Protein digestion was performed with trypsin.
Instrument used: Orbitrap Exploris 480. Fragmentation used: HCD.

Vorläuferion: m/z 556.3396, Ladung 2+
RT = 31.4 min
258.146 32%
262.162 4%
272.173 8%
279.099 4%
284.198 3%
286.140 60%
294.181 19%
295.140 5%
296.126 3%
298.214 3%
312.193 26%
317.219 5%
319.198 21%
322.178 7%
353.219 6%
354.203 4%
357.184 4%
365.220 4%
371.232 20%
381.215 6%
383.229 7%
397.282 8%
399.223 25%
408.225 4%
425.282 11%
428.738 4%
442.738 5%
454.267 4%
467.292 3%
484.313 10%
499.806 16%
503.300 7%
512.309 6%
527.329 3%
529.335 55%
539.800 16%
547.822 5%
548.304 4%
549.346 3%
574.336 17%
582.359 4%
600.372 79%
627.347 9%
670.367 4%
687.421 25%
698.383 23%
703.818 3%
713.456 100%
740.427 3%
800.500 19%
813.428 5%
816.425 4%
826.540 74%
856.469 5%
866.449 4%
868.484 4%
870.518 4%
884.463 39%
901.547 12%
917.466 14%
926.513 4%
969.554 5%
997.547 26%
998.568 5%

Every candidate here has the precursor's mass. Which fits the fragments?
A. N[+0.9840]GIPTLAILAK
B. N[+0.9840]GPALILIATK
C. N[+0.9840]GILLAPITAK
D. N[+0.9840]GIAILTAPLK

Answer: C

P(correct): 98%
Peaks accounted for:
319.198: y3
529.335: y5
600.372: y6
713.456: y7
826.540: y8
286.140: b3
399.223: b4
512.309: b5
582.359: y6-H2O
381.215: b4-H2O
258.146: a3
484.313: a5
547.822: precursor-NH3++
284.198: int(GIL)
294.181: int(PIT-H2O)
298.214: int(LLA)
312.193: int(PIT)
383.229: int(APIT)
397.282: int(GILL)